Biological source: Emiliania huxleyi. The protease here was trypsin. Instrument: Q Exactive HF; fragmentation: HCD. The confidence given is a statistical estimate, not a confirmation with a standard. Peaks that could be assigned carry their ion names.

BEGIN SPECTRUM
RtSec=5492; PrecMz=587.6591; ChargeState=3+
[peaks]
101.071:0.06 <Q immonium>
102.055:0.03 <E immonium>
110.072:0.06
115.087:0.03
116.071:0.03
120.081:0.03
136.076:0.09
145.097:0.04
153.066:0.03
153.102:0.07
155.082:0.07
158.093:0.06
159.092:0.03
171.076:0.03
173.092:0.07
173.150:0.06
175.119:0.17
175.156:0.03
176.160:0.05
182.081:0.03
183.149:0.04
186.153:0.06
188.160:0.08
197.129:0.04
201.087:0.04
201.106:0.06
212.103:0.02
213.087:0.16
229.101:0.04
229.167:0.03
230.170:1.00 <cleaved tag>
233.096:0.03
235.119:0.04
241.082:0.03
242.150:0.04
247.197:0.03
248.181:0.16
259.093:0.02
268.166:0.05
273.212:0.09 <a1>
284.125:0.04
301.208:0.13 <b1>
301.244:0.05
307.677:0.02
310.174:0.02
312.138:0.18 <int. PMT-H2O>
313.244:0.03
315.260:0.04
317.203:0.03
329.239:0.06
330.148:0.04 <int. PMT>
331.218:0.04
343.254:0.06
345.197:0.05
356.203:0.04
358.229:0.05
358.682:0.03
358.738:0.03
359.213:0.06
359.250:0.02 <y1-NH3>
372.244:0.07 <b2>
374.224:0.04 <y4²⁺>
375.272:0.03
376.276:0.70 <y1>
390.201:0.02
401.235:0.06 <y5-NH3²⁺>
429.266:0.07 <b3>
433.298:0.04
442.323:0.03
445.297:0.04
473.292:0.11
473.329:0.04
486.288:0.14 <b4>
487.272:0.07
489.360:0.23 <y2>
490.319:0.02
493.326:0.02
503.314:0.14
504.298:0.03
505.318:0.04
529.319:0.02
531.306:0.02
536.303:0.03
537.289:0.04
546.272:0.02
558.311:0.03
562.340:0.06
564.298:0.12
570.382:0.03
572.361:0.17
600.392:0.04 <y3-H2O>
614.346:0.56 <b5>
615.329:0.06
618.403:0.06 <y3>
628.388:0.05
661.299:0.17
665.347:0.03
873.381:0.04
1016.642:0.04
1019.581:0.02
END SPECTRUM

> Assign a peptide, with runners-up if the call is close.
[+229.1629]-AAGGQPMTAEELK[+229.1629]
Reliability: 0.99
Alternatives: n/a

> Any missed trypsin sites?
No.

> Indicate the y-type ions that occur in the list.
y1, y2, y3 and y4.

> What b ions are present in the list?
b1, b2, b3, b4 and b5.

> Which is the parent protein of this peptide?
Uncharacterized protein (EHUX00137_LOCUS46314, A0A7S3TZW7), residues 124 to 136; the same sequence is also encoded elsewhere (other genes: 1).